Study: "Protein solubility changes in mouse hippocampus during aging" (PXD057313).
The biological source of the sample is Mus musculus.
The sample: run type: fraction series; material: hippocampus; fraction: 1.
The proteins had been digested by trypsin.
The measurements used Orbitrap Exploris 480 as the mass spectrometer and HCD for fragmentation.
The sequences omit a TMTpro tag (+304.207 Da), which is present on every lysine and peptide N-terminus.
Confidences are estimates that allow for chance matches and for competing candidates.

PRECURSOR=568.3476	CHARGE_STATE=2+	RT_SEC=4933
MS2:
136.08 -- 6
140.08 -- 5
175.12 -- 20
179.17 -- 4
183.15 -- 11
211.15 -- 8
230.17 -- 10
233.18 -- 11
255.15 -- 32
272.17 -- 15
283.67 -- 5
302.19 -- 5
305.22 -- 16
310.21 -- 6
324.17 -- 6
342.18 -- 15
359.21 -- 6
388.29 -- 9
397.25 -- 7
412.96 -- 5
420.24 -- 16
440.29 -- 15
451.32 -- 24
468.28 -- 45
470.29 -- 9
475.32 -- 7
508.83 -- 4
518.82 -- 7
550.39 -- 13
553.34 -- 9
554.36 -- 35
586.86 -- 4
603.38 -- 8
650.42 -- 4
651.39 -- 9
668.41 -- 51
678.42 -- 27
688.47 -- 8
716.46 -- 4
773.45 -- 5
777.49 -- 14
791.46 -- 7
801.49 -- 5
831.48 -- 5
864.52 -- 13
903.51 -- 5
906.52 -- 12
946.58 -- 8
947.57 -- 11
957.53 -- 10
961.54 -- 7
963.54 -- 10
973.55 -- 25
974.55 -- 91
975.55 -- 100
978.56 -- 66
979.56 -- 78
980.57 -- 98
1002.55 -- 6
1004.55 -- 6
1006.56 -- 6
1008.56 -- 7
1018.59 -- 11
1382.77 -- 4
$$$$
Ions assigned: 175.12 y1, 272.17 y2, 359.21 y3, 668.41 y6, 468.28 b1, 678.42 b3, 777.49 b4, 864.52 b5, 255.15 y2-17, 342.18 y3-17, 651.39 y6-17, 440.29 a1, 650.42 a3, 310.21 internal PIV, 397.25 internal PIVS, 136.08 immonium Y, 305.22 cleaved tag
Ranked matches: {"YPIVSPR": "99%"}
Formula: C47[13C]7H87N11[15N]2O13
Calculated mass: 1134.6722 Da
Mass error: +7.4 ppm
Share of listed intensity explained: 27%
Backbone bonds with an ion: 5 of 6
Source protein: Aggrecan core protein (Acan, Q61282)
Location: 545-551
Organism: Mus musculus